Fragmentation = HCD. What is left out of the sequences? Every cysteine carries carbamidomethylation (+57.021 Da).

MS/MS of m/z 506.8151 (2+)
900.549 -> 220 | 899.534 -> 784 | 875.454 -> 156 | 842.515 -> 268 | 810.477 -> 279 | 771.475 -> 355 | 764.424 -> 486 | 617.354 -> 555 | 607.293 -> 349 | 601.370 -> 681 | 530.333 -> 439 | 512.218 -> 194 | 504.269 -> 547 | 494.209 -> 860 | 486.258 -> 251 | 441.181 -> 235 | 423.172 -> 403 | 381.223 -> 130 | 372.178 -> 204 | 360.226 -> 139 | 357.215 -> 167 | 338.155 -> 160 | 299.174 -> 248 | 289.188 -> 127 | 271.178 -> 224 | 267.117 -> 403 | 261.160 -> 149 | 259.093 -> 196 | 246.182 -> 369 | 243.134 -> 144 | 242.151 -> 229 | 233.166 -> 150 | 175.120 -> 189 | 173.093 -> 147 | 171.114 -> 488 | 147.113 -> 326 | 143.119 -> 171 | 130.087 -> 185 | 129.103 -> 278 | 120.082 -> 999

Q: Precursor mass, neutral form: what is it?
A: Taking the proton mass 1.00728 off the m/z and then multiplying by 2 gives 1011.616 Da.

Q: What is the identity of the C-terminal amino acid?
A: Lysine (K)

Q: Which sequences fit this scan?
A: IGAGLAGLAAAK
ID confidence: 0.99

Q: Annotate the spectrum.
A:
- y1-H2O, 129.10
- y1-NH3, 130.09
- a2, 143.12
- y1, 147.11
- b2, 171.11
- b3, 242.15
- y3-H2O, 271.18
- y3, 289.19
- b4, 299.17
- y4, 360.23
- y6, 530.33
- y7, 601.37
- y9, 771.48
- y10, 842.52
- y11, 899.53

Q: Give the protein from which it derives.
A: Spermine oxidase (SMOX, Q9NWM0), residues 30 to 41.

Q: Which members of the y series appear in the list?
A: y1, y3, y4, y6, y7, y9, y10 and y11.

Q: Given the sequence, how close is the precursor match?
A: theoretical_mz=506.8111; error=+7.9 ppm.